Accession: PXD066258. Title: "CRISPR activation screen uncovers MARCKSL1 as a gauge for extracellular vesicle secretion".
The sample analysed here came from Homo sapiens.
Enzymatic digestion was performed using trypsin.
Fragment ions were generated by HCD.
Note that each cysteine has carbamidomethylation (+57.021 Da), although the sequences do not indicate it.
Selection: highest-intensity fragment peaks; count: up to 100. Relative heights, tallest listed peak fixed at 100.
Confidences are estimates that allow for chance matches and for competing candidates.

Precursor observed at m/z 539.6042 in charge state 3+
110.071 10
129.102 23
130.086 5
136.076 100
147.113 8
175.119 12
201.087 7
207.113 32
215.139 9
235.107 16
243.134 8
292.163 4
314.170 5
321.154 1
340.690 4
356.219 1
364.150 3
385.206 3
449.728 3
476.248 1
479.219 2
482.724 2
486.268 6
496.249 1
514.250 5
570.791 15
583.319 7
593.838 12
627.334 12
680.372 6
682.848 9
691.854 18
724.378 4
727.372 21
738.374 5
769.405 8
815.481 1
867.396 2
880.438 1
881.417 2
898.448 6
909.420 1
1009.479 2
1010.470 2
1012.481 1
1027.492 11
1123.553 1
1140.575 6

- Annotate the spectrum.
  147.113 -> y1+ +K | 476.248 -> y4+ +NSQ | 769.405 -> y6+ +HR | 385.206 -> y6++ | 898.448 -> y7+ +E | 449.728 -> y7++ | 1027.492 -> y8+ +E | 514.250 -> y8++ | 1140.575 -> y9+ +L | 570.791 -> y9++ | 627.334 -> y10++ +L | 691.854 -> y11++ +E | 727.372 -> y12++ +A | 235.107 -> b2+ +YA | 364.150 -> b3+ +E | 129.102 -> y1-H2O+ | 130.086 -> y1-NH3+ | 880.438 -> y7-H2O+ | 881.417 -> y7-NH3+ | 1009.479 -> y8-H2O+ | 1010.470 -> y8-NH3+ | 682.848 -> y11-H2O++ | 1123.553 -> b9-H2O+ | 207.113 -> a2+ | 201.087 -> internal AE | 215.139 -> internal EL-CO | 243.134 -> internal EL | 314.170 -> internal AEL | 356.219 -> internal ELL | 110.071 -> imm(H) | 136.076 -> imm(Y)

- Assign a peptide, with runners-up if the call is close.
  YAELLEEHRNSQK (confident)

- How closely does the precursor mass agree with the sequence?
  Theory gives m/z 539.6058; the error is then -2.9 ppm.